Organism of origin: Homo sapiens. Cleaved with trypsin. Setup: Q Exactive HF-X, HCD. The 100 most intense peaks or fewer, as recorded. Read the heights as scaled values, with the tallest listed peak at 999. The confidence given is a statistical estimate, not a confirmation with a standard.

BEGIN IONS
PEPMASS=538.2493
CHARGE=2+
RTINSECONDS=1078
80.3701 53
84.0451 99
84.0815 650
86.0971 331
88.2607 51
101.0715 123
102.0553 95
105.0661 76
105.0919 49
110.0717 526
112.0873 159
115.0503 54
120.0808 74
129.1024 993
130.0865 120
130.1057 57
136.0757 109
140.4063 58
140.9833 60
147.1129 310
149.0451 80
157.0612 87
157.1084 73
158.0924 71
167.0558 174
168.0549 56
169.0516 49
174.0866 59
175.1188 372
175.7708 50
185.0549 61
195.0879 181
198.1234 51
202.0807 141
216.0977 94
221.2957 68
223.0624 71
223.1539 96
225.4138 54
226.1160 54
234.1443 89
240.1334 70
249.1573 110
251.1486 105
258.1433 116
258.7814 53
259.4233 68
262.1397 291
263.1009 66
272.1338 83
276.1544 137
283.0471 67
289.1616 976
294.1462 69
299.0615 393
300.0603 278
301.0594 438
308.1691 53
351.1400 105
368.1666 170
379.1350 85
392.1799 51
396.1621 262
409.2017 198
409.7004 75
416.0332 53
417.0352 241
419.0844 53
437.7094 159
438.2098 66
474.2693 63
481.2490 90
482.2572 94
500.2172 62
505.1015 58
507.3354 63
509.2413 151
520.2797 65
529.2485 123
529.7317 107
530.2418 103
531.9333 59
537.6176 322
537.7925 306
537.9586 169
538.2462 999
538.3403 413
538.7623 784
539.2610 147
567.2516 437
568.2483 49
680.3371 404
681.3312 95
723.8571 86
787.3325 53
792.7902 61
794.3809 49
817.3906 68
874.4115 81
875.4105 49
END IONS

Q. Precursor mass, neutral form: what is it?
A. First m/z − 1.00728, then × 2: 1074.484 Da.

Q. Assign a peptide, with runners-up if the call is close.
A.
  SNGHIYDNR | confident, 99%

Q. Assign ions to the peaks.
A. 86.10 is imm. L/I; 110.07 is imm. H; 112.09 is imm. R-17; 136.08 is imm. Y; 157.11 is y_1-18; 158.09 is y_1-17; 174.09 is a_2; 175.12 is y_1; 185.05 is b_2-17; 202.08 is b_2; 272.13 is y_2-17; 289.16 is y_2; 308.17 is internal-GHI; 368.17 is a_4; 379.14 is b_4-17; 392.18 is internal-IYD; 396.16 is b_4; 409.20 is y_6^2+; 409.70 is y_6^2+ iso1; 437.71 is y_7^2+; 438.21 is y_7^2+ iso1; 481.25 is a_5; 509.24 is b_5; 529.25 is precursor-18^2+; 529.73 is precursor-17^2+; 538.25 is precursor^2+; 567.25 is y_4; 680.34 is y_5; 787.33 is b_7; 817.39 is y_6; 874.41 is y_7; 875.41 is y_7 iso1